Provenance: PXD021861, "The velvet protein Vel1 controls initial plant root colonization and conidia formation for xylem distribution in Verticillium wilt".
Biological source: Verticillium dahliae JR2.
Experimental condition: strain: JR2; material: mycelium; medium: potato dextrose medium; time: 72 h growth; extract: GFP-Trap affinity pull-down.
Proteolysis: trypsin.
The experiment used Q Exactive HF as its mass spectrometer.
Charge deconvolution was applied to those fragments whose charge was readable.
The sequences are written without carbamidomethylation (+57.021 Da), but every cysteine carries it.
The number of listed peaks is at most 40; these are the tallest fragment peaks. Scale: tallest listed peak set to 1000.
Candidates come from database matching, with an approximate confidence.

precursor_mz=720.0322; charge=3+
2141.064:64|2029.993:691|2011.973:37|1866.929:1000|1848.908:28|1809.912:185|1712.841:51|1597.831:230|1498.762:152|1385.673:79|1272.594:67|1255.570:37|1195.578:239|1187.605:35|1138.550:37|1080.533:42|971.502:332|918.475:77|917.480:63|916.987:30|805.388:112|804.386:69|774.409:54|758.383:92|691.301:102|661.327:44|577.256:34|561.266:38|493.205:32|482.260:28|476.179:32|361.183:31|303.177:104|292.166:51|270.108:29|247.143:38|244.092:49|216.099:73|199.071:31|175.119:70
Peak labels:
- y1, 175.119
- y2, 303.177
- y5, 661.327
- y6, 758.383
- y8, 971.502
- y11, 1272.594
- y12, 1385.673
- y13, 1498.762
- y14, 1597.831
- y16, 1809.912
- y17, 1866.929
- y18, 2029.993
- b2, 292.166
- b5, 561.266
- b11, 1187.605
- y11-NH3, 1255.570
- y17-H2O, 1848.908
- y18-H2O, 2011.973
- int. GPD, 270.108
Best match: KYGPDVLLGEDGRPTQEQR
Certainty: 99%
Formula: C92H148N28O32; Error: -3.1 ppm; Cleavages seen: 12 of 18; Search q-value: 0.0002; Observed mass: 2157.075 Da